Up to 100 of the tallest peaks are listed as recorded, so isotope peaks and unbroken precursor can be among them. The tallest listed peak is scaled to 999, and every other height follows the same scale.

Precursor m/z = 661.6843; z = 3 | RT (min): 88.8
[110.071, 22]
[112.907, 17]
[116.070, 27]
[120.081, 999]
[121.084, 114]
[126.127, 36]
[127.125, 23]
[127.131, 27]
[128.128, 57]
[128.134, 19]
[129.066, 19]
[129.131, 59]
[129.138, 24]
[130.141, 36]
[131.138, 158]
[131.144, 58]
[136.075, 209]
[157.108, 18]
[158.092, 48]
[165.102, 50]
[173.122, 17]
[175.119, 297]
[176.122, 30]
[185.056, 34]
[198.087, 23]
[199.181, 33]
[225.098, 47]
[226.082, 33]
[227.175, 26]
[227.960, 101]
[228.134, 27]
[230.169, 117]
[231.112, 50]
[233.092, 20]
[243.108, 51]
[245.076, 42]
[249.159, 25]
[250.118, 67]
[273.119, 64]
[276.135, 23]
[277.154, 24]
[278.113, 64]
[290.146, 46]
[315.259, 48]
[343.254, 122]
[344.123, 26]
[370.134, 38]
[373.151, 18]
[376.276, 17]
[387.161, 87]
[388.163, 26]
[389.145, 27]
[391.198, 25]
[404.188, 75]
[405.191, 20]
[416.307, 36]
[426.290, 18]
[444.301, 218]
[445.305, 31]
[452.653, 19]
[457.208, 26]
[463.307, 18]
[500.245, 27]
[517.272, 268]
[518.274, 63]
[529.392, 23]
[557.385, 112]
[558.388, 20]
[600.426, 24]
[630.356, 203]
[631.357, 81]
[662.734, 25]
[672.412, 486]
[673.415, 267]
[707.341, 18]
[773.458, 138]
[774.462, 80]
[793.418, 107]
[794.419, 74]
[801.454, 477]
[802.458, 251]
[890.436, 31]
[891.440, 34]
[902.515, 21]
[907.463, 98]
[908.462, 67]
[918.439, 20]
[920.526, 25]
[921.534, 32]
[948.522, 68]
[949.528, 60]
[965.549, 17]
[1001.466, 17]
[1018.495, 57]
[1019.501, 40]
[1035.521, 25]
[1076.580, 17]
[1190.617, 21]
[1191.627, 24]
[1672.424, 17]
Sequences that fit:
- [TMT6plex]-LTIDEFQNYIINDR | very strong, 99%
Modifications: a TMT 6/10/11-plex tag on the N-terminus
Molecular formula: C86[13C]4H140N21[15N]O28
Backbone bonds with an ion: 13 of 13
Protein: Tiggrin (Tig, Q9VMD9)
Protein positions: 654-667
Taxon: Drosophila melanogaster
Order taken from the database: none
Fragment annotation: 175.119 y1; 290.146 y2; 404.188 y3; 517.272 y4; 630.356 y5; 793.418 y6; 907.463 y7; 1035.521 y8; 343.254 b1; 444.301 b2; 557.385 b3; 672.412 b4; 801.454 b5; 948.522 b6; 1076.580 b7; 1190.617 b8; 157.108 y1-H2O; 158.092 y1-NH3; 273.119 y2-NH3; 387.161 y3-NH3; 500.245 y4-NH3; 890.436 y7-NH3; 1018.495 y8-NH3; 426.290 b2-H2O; 315.259 a1; 416.307 a2; 529.392 a3; 773.458 a5; 920.526 a6; 199.181 int. II-CO; 227.175 int. II; 228.134 int. IN; 243.108 int. QN; 245.076 int. DE; 249.159 int. YI-CO; 250.118 int. NY-CO; 276.135 int. FQ; 277.154 int. YI; 278.113 int. NY; 391.198 int. NYI; 120.081 imm F; 136.075 imm Y; 230.169 cleaved tag; 126.127 reporter; 127.125 reporter; 127.131 reporter; 128.128 reporter; 128.134 reporter; 129.131 reporter; 129.138 reporter; 130.141 reporter; 131.138 reporter; 131.144 reporter; 121.084 imm F 13C; 176.122 y1 13C; 388.163 y3-NH3 13C; 405.191 y3 13C; 445.305 b2 13C; 518.274 y4 13C; 558.388 b3 13C; 631.357 y5 13C; 673.415 b4 13C; 774.462 a5 13C; 794.419 y6 13C; 802.458 b5 13C; 891.440 y7-NH3 13C; 908.462 y7 13C; 949.528 b6 13C; 1019.501 y8-NH3 13C; 1191.627 b8 13C

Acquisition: The specimen is from Drosophila melanogaster. The sample: material: embryos; time: 18-24 h after egg laying; extract: anti-HA immunoprecipitation; mixed conditions: BRWD3-HA IP and Oregon-R control IP, 3 replicates each. The protein sample was treated with trypsin for digestion. Fragmentation was carried out by HCD, with Orbitrap Fusion as the instrument.